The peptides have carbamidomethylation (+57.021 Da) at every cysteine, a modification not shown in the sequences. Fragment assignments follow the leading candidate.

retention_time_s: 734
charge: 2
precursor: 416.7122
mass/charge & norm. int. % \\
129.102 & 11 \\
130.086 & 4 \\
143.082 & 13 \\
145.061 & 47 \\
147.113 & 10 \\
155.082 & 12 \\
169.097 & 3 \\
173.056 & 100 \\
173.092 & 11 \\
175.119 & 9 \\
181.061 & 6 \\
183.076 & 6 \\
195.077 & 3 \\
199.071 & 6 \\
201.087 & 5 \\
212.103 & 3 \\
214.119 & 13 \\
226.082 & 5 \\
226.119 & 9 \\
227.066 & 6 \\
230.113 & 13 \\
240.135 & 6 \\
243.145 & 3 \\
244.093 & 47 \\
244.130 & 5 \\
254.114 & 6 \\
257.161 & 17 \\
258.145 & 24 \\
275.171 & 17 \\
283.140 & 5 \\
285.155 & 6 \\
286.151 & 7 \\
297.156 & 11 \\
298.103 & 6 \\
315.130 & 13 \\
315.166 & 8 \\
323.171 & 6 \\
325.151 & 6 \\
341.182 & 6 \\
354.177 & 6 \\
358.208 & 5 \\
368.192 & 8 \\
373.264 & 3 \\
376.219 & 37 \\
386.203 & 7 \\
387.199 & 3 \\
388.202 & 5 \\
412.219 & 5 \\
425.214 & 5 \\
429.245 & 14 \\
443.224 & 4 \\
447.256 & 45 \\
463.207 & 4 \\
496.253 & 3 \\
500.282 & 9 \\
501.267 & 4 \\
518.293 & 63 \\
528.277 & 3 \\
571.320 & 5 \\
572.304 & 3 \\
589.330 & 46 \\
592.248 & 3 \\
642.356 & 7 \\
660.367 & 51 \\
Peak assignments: 147.113 y1 +K, 275.171 y2 +Q, 376.219 y3 +T, 447.256 y4 +A, 518.293 y5 +A, 589.330 y6 +A, 660.367 y7 +A, 173.056 b1 +(+43.01)-E, 244.093 b2 +A, 315.130 b3 +A, 129.102 y1-H2O, 130.086 y1-NH3, 257.161 y2-H2O, 258.145 y2-NH3, 358.208 y3-H2O, 429.245 y4-H2O, 500.282 y5-H2O, 501.267 y5-NH3, 571.320 y6-H2O, 572.304 y6-NH3, 642.356 y7-H2O, 226.082 b2-H2O, 145.061 a1, 143.082 AA internal, 155.082 AT-H2O internal, 173.092 AT internal, 212.103 TQ-H2O internal, 214.119 AAA internal, 226.119 AAT-H2O internal, 230.113 TQ internal, 244.130 AAT internal, 285.155 AAAA internal, 315.166 AAAT internal
Suggested sequence: (+43.01)-EAAAATQK (0.99)
PTMs: carbamylation on the N-terminus
Formula: C33H57N11O14
Calculated mass: 831.4086 Da
Mass error: +1.4 ppm
Bond coverage: 7 of 7
From protein: Plectin (PLEC, Q15149)
Position in protein: 1879-1886
Species: Homo sapiens
Order not shown by the fragments: none

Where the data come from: organism=Homo sapiens. Conditions of this sample: clinical group: histologically normal; time: adult; material: CD4+ T cells; extract: basic reversed-phase peptide fractionation; method: basic reversed-phase fractionation, LTQ Orbitrap Elite; fraction: 14. Cleaved with trypsin. Fragmentation used: HCD.